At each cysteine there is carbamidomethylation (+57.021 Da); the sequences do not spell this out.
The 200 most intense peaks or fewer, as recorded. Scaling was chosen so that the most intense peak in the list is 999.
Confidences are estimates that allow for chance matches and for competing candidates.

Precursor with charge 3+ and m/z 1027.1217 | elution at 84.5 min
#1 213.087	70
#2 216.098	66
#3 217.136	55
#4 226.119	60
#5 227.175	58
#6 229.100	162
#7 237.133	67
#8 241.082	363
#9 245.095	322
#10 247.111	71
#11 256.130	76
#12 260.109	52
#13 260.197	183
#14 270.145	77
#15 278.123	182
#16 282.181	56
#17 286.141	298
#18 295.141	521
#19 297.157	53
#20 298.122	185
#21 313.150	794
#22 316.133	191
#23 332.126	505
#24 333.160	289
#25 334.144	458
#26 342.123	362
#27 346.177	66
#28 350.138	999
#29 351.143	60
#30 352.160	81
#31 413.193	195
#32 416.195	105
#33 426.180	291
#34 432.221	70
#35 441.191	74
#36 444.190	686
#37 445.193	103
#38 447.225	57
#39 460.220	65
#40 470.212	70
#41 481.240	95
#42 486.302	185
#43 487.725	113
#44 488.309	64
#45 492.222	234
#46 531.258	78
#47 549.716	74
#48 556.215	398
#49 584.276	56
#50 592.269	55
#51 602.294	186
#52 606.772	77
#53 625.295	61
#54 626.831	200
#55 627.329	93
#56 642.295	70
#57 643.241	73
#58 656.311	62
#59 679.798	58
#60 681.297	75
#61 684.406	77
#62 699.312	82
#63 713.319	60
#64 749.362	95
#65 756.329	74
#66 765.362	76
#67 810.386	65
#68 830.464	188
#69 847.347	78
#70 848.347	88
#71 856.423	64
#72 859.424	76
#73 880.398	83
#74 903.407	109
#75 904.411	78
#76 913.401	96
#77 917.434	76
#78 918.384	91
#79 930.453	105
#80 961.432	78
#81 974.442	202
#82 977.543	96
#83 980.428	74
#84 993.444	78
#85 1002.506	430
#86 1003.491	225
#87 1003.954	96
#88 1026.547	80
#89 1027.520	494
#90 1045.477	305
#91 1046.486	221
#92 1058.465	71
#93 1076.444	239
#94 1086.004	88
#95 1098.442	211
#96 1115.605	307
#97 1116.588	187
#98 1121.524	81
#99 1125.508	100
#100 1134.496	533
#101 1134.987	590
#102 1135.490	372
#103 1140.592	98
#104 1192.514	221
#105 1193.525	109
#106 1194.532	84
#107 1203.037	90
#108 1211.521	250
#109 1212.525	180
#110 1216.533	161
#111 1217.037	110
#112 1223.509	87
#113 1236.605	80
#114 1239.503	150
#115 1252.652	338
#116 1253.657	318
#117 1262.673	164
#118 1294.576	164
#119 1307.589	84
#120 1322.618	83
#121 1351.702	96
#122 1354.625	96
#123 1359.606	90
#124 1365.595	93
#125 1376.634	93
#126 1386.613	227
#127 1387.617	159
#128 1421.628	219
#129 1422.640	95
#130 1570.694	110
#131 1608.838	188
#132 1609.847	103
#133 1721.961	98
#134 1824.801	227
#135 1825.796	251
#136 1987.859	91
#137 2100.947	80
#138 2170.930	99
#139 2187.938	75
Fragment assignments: 350.14 y3 | 229.10 b2 | 316.13 b3 | 444.19 b4 | 699.31 b7 | 756.33 b8 | 903.41 b9 | 974.44 b10 | 1045.48 b11 | 1421.63 b15 | 1134.50 b23++ | 1365.60 b27++ | 286.14 y3-CH4SO | 332.13 y3-H2O | 298.12 b3-H2O | 426.18 b4-H2O | 681.30 b7-H2O | 1987.86 b21-H2O | 1125.51 b23-H2O++ | 1307.59 b26-NH3++ | 416.20 a4 | 216.10 int ASG | 256.13 int PAS | 295.14 int PSQ-H2O | 297.16 int QPA | 313.15 int PSQ | 334.14 int SVM(+15.99) | 413.19 int FGHA | 447.23 int ISVM(+15.99) | 460.22 int PASGF | 481.24 int PSQPA | 531.26 int PASGFA | 351.14 y3 isotope | 445.19 b4 isotope | 904.41 b9 isotope | 1046.49 b11 isotope | 1422.64 b15 isotope
Peptide call: MPSQPASGFAAFGTAGFGHADFDYISVM(+15.99)PS
Confidence: good
Modifications: oxidation on M28
Elemental formula: C139H195N33O43S2
Theoretical neutral mass: 3078.3528 Da
Matched intensity: 37%
Bonds covered: 11 of 29
Residues whose order the peaks leave open: M1-P2, P5-S7, F12-A15, G16-D23, Y24-V27, M28-S30
Probably co-isolated: M(+15.99)GHVDPMQEGLFIGSLVHIGDVQDDILK, charge 3, m/z 1027.18; its peaks: 260.20 y2 | 342.12 b3 | 441.19 b4 | 488.31 y4 | 556.22 b5 | 830.46 y7 | 1002.51 y9 | 1211.52 b11 | 1252.65 y11

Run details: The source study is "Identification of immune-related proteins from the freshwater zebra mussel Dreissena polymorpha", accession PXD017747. Biological source: Dreissena polymorpha. Proteins were subjected to digestion with trypsin. The data come from Q Exactive HF.